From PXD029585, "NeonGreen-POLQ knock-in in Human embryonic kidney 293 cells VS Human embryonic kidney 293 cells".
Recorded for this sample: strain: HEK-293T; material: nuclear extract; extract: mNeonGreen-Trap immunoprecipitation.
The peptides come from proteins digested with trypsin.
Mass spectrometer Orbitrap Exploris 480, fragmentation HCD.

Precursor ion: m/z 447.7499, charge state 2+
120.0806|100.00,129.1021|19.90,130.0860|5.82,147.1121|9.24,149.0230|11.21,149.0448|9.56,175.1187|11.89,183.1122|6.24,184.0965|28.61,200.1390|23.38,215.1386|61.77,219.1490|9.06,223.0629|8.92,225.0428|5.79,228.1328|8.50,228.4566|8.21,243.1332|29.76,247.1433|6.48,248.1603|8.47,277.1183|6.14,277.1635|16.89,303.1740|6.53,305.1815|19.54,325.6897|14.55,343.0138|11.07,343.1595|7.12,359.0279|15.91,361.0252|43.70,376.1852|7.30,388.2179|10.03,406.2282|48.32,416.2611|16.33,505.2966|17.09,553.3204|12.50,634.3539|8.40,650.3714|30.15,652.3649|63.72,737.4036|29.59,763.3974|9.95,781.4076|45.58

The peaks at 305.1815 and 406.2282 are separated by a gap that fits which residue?
The gap equals 101.0467 and corresponds to threonine (T), which has a residue mass of 101.0477.

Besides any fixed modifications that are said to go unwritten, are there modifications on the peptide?
Negative.

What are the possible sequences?
IEFVTGTK, probability 99%

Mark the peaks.
120.0806 immonium F, 129.1021 y_1-18, 130.0860 y_1-17, 147.1121 y_1, 215.1386 a_2, 219.1490 int. FV-28, 243.1332 b_2, 247.1433 int. FV, 248.1603 y_2, 277.1183 int. EF, 305.1815 y_3, 376.1852 int. EFV, 388.2179 y_4-18, 406.2282 y_4, 505.2966 y_5, 634.3539 y_6-18, 652.3649 y_6, 763.3974 y_7-18, 781.4076 y_7

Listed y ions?
y1, y2, y3, y4, y5, y6 and y7.

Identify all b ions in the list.
b2.

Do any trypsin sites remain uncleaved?
None were missed.

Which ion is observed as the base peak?
m/z: 120.0806 | Ion: immonium F | Description: the immonium ion of phenylalanine